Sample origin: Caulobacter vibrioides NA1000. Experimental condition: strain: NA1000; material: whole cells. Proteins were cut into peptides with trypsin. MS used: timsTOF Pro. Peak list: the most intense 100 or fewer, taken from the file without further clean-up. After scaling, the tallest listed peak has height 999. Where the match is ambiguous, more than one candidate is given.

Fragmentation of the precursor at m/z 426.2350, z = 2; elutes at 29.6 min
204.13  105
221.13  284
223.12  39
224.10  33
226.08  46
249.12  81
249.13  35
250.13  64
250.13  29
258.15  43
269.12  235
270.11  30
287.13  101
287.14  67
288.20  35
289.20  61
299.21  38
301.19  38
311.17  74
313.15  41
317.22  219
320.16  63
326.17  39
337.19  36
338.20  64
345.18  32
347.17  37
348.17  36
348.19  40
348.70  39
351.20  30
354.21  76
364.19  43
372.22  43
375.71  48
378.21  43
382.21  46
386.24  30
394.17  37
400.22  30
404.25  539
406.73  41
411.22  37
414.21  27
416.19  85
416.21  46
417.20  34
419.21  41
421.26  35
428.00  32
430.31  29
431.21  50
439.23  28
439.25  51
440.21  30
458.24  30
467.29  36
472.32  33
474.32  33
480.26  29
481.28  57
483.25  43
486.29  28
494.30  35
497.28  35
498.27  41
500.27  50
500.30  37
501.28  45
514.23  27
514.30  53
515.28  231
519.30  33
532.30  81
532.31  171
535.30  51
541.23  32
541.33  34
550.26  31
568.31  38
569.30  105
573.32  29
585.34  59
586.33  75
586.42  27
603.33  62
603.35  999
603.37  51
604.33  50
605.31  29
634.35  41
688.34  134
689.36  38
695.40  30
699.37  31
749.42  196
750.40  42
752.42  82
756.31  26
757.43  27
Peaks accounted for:
m/z 204.13: y(2)
m/z 221.13: a(2)
m/z 249.12: b(2)
m/z 258.15: y(5)-17^2
m/z 269.12: internal AQS-18
m/z 287.14: internal AQS
m/z 299.21: y(3)-18
m/z 317.22: y(3)
m/z 320.16: b(3)
m/z 347.17: internal FAQ
m/z 375.71: y(7)^2
m/z 386.24: y(4)-18
m/z 400.22: internal AQSL
m/z 404.25: y(4)
m/z 514.30: y(5)-18
m/z 515.28: y(5)-17
m/z 532.31: y(5)
m/z 585.34: y(6)-18
m/z 586.33: y(6)-17
m/z 603.35: y(6)
m/z 688.34: b(7)-17
Best candidate: TFAQSLGK
Posterior probability: 0.99
Mods: none
Error: +0.7 ppm
Matched intensity: 50%
Bond coverage: 6 of 7
Protein match: 3-hydroxybutyryl-CoA dehydrogenase (CCNA_00752, A0A0H3C7Q1)
Position in protein: 170-177
Species: Caulobacter vibrioides
Specificity: one end was not made by the enzyme